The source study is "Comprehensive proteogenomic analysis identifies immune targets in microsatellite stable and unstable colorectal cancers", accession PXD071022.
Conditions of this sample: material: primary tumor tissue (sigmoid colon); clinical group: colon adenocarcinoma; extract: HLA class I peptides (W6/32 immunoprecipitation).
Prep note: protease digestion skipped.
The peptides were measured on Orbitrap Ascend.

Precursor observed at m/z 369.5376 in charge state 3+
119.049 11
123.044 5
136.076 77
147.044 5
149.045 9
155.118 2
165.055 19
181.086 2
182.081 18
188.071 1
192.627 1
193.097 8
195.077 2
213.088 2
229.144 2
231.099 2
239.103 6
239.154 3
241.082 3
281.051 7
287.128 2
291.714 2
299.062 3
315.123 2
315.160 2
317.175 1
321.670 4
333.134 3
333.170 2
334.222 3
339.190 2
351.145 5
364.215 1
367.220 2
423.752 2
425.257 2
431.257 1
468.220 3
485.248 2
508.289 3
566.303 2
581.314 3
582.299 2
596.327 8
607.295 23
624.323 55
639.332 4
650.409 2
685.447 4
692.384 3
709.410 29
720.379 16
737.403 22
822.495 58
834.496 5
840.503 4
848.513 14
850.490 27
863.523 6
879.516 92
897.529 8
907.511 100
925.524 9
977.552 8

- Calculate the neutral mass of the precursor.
  It comes to 1105.591 Da, via (m/z − 1.00728) × 3.

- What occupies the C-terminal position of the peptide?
  Tyrosine (Y).

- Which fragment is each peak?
  182.081,y1
239.103,y2
848.513,y7
977.552,y8
321.670,b5^2
925.524,b8
241.082,b2-H2O
468.220,b4-H2O
624.323,b5-H2O
737.403,b6-H2O
850.490,b7-H2O
907.511,b8-H2O
231.099,a2
897.529,a8
136.076,Imm-Y

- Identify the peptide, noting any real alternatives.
  EEARRLLGY (99%)

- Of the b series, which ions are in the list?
  b5 and b8.

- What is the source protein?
  Pre-mRNA-splicing factor ISY1 homolog (ISY1, Q9ULR0), residues 277 to 285.

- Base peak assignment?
  m/z: 907.511 | Ion: b8-H2O | Description: the first 8 residues (EEARRLLG), charge 1+ after loss of water

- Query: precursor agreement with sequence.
  The calculated m/z is 369.5366, so the error is +2.7 ppm.